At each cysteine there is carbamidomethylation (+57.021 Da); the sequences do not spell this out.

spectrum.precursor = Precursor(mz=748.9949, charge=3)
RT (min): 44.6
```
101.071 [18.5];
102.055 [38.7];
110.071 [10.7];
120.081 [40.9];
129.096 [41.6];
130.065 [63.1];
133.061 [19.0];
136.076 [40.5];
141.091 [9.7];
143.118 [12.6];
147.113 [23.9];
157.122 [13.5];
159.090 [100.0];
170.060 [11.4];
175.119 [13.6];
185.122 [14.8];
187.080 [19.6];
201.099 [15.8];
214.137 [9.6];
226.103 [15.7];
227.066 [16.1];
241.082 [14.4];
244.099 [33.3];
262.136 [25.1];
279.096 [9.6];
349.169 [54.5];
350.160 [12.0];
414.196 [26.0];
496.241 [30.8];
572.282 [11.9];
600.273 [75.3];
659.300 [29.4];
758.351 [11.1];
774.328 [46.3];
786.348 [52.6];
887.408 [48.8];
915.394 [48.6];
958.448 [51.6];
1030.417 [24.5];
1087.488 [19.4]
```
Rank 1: GRAEGEWEDQEALDYFSDK
Match probability: 99%
Chemical formula: C97H137N25O37
Calculated monoisotopic mass: 2243.9607 Da
Precursor error: +1.0 ppm
Bonds covered: 13 of 18
Organism: Homo sapiens
Observed mass: 2243.963 Da
Fragment matches:
- W immonium, 159.09
- b6+, 600.27
- y3+, 349.17
- b7+, 786.35
- y8+, 958.45
- y7+, 887.41
- b8+, 915.39
- y6+, 774.33
- F immonium, 120.08
- Y immonium, 136.08
- E immonium, 102.06
- y4+, 496.24
- y5+, 659.30
- y2+, 262.14
- b9+, 1030.42
- y1+, 147.11
- y9+, 1087.49
- Q immonium, 101.07
- a7+, 758.35
- int(DY), 279.10

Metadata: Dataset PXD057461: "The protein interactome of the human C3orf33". The sample derives from Homo sapiens. Experimental condition: strain: U2OS; material: cells; genotype: stable expression of 3xFlag-tagged C3orf33; treatment: anti-Flag affinity purification; medium: DMEM high glucose with 10% FBS; extract: anti-Flag bead eluate (3xFlag peptide competition). Enzymatic digestion was performed using trypsin. MS instrument: Q Exactive.